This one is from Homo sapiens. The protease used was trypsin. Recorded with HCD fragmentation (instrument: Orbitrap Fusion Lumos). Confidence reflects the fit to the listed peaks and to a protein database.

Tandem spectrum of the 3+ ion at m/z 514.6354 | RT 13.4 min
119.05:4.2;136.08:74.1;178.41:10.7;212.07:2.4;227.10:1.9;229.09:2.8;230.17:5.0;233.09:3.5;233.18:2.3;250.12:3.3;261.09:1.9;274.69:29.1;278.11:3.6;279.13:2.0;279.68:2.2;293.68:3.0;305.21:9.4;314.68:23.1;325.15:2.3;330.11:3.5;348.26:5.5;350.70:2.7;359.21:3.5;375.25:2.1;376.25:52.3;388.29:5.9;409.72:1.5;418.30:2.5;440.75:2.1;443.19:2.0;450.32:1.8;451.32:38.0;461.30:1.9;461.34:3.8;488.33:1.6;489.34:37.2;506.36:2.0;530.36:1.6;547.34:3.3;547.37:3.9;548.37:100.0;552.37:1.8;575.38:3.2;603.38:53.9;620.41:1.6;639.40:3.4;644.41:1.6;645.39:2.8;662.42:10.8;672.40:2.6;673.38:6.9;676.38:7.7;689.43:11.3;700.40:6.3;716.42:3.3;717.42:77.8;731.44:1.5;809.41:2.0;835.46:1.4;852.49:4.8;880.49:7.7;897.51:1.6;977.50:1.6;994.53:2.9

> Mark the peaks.
451.32: y1, 548.37: y2, 274.69: y2²⁺, 662.42: y3, 376.25: b1, 489.34: b2, 603.38: b3, 717.42: b4, 880.49: b5, 994.53: b6, 530.36: y2-H2O, 644.41: y3-H2O, 645.39: y3-NH3, 700.40: b4-NH3, 977.50: b6-NH3, 348.26: a1, 461.34: a2, 575.38: a3, 689.43: a4, 852.49: a5, 229.09: int(NN), 250.12: int(NY-CO), 278.11: int(NY), 136.08: Y immonium, 305.21: cleaved tag

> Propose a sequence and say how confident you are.
1) [+304.2071]-AINNYNPK[+304.2071], 99%

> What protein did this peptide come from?
YTH domain-containing family protein 3 (YTHDF3, Q7Z739), residues 400 to 407.

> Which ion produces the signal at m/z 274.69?
The peak at m/z 274.69 comes from y2²⁺, that is, the last 2 residues (PK), charge 2+.

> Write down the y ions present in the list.
y1, y2 and y3.